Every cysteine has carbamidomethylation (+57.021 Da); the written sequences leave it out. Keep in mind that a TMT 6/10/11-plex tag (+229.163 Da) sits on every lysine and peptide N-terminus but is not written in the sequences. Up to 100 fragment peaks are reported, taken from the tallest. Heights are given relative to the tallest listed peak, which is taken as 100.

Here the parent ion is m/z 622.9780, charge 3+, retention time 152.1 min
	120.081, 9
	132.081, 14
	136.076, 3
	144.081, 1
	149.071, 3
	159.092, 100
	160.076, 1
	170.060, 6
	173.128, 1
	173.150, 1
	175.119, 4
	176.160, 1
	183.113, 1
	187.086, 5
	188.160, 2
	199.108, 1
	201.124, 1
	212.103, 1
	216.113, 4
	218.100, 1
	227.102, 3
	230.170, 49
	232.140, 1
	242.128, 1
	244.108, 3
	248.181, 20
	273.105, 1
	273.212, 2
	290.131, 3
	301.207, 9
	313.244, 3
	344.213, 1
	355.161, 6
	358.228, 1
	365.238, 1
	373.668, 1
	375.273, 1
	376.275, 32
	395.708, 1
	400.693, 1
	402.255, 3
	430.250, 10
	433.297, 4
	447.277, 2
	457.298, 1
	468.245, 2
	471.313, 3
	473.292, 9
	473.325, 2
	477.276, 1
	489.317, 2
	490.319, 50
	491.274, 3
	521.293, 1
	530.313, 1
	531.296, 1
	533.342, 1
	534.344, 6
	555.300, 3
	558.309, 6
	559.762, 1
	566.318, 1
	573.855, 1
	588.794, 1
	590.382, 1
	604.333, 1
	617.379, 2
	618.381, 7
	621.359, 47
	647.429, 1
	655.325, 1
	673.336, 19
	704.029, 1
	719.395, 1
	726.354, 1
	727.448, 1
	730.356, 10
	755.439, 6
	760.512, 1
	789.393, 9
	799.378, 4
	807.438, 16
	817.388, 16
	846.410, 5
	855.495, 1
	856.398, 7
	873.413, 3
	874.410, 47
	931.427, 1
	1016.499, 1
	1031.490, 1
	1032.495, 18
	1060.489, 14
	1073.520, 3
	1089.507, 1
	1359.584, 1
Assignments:
| m/z | ion |
|---|---|
| 376.275 | y1 |
| 490.319 | y2 |
| 621.359 | y3 |
| 807.438 | y4 |
| 301.207 | b1 |
| 430.250 | b2 |
| 558.309 | b3 |
| 673.336 | b4 |
| 730.356 | b5 |
| 817.388 | b6 |
| 874.410 | b7 |
| 1060.489 | b8 |
| 473.292 | y2-NH3 |
| 604.333 | y3-NH3 |
| 395.708 | y4-NH3(2+) |
| 588.794 | y8-H2O(2+) |
| 799.378 | b6-H2O |
| 856.398 | b7-H2O |
| 273.212 | a1 |
| 402.255 | a2 |
| 530.313 | a3 |
| 789.393 | a6 |
| 846.410 | a7 |
| 1032.495 | a8 |
| 216.113 | internal GW-CO |
| 244.108 | internal GW |
| 159.092 | immonium W |
| 230.170 | whole tag |
Peptide call: AEQDGSGWWMNK - 99%
Elemental formula: C77[13C]8H125N19[15N]2O24S | Calculated mass: 1865.9136 Da | Precursor error: -0.8 ppm | Share of listed intensity explained: 74% | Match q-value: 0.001 | Source protein: Fibrinogen gamma chain (FGG, P02679) | Organism: Homo sapiens | Cleavage: one end was not made by the enzyme | Order taken from the database: none

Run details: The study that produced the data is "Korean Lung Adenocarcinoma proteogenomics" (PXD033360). Species of origin: Homo sapiens. The sample: material: lung tissue; clinical group: never-smoker lung adenocarcinoma without EGFR or ALK alteration; extract: tryptic peptides, high-pH reversed-phase fraction, global proteome; fraction: 18. The peptides come from proteins digested with trypsin. The spectra come from Q Exactive, and fragmentation was by HCD.